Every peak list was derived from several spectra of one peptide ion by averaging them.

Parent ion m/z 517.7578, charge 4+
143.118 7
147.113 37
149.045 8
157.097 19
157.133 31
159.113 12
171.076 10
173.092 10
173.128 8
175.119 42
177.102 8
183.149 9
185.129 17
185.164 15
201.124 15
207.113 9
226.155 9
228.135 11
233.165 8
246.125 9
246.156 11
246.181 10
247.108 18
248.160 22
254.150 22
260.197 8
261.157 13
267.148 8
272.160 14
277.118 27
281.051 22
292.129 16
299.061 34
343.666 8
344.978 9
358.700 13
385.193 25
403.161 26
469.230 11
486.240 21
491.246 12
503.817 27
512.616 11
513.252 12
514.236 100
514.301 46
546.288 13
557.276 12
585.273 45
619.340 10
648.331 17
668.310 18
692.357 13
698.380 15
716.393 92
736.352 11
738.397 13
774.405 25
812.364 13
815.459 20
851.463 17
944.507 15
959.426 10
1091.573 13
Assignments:
y1 147.113
y2 248.160
y4 491.246
y4^2 246.125
y5 619.340
y6 716.393
y6^2 358.700
y7 815.459
y8 944.507
y9 1091.573
y9^2 546.288
y11^2 648.331
b4 385.193
b5 514.236
b6 585.273
b7^2 343.666
y6-H2O 698.380
b7-H2O 668.310
b9-H2O 812.364
b10-H2O 959.426
a5 486.240
a6 557.276
prec-H2O^4 513.252
int(AT) 173.092
int(PK) 226.155
int(FE) 277.118
int(SGF) 292.129
Candidate: RNGGEATSGFFEVPKNETK
Confidence: confident
PTMs: none | Theoretical neutral mass: 2067.0021 Da | Bond coverage: 13 of 18 | Species: Escherichia coli | Order not shown by the fragments: R1-G4, G9-F10, N16-E17

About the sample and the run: The sample was sourced from Escherichia coli. Fragmentation used: HCD.